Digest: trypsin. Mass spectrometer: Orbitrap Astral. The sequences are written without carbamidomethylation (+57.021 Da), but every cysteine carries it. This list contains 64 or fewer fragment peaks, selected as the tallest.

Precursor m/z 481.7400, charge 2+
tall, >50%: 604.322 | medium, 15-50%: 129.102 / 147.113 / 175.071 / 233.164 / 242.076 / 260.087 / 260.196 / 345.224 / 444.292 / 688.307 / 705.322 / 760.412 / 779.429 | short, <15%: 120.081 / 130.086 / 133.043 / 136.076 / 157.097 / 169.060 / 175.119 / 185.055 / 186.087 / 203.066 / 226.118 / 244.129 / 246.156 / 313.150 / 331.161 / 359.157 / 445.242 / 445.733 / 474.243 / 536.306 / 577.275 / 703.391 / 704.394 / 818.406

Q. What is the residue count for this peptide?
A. Peptide length = 9 residues.

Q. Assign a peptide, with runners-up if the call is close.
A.
- DSGVCVVAR [99%]

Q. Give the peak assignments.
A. y5 (604.32) | b3-H2O (242.08) | int GV-CO (129.10) | y7 (760.41) | y4 (444.29) | b3 (260.09) | a2 (175.07) | y3 (345.22) | a4 (331.16) | b4 (359.16) | y2 (246.16) | y1 (175.12) | y6 (703.39) | int SGV (244.13) | b2 (203.07) | int SGV-H2O (226.12) | b2-H2O (185.06) | imm(C(cam)) (133.04) | int GV (157.10)

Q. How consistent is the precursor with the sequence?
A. Against the calculated m/z of 481.7398, the error is +0.3 ppm.

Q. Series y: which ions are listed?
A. y1, y2, y3, y4, y5, y6 and y7.

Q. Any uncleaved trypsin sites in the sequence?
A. Missed sites: 0.